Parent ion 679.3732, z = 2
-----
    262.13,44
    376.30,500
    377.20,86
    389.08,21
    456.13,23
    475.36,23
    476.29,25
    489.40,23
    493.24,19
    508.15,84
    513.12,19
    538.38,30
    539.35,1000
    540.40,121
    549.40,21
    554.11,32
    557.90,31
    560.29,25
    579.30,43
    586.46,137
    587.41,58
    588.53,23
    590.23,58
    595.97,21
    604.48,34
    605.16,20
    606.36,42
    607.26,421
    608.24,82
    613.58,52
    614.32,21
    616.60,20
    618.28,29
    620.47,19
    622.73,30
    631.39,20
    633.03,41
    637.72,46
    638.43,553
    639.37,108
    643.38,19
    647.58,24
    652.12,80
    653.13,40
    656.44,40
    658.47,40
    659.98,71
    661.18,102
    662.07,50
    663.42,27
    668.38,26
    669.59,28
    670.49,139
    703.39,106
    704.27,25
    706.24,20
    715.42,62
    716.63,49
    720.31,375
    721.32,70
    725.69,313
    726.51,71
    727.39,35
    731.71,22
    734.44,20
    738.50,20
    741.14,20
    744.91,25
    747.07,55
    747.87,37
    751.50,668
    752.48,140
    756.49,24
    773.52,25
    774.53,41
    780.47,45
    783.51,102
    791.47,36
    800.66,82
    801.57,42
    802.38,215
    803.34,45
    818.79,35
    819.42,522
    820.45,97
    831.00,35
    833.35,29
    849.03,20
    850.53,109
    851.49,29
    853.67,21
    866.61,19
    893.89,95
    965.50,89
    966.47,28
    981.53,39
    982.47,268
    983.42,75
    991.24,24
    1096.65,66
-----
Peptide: NFDMVIVYK[TMT6plex]
Probability correct: 99%
Alternative assignments: none in contention
Modifications: a TMT 6/10/11-plex tag on K9
Chemical formula: C61[13C]4H101N12[15N]O16S
Calculated mass: 1356.7314 Da
Mass error: +0.3 ppm
Share of listed intensity explained: 68%
Cleavages seen: 7 of 8
From protein: FACT complex subunit SPT16 (SUPT16H, Q9Y5B9)
Taxon: Homo sapiens
Measured neutral mass: 1356.732 Da
Residues the ladder does not order: N1-F2
Ions assigned: b2+ at 262.13 | y1+ at 376.30 | b4+ at 508.15 | y2+ at 539.35 | y2+ M+1 at 540.40 | a5+ at 579.30 | b5-NH3+ at 590.23 | b5+ at 607.26 | b5+ M+1 at 608.24 | y3+ at 638.43 | y3+ M+1 at 639.37 | precursor-H2O++ at 670.49 | b6-NH3+ at 703.39 | b6-NH3+ M+1 at 704.27 | b6+ at 720.31 | b6+ M+1 at 721.32 | y4-NH3+ at 734.44 | y4+ at 751.50 | y4+ M+1 at 752.48 | a7+ at 791.47 | b7-NH3+ at 802.38 | b7-NH3+ M+1 at 803.34 | b7+ at 819.42 | b7+ M+1 at 820.45 | y5+ at 850.53 | y5+ M+1 at 851.49 | b8-NH3+ at 965.50 | b8-NH3+ M+1 at 966.47 | y6+ at 981.53 | b8+ at 982.47 | b8+ M+1 at 983.42 | y7+ at 1096.65

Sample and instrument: Sample species: Homo sapiens. Recorded for this sample: strain: SH-SY5Y; material: cell lysate; extract: streptavidin enrichment of probe-labelled proteins. The digest was prepared with trypsin. Data were collected with CID fragmentation on Orbitrap Fusion Lumos. Low-resolution MS/MS; allow 0.5 m/z on fragment masses.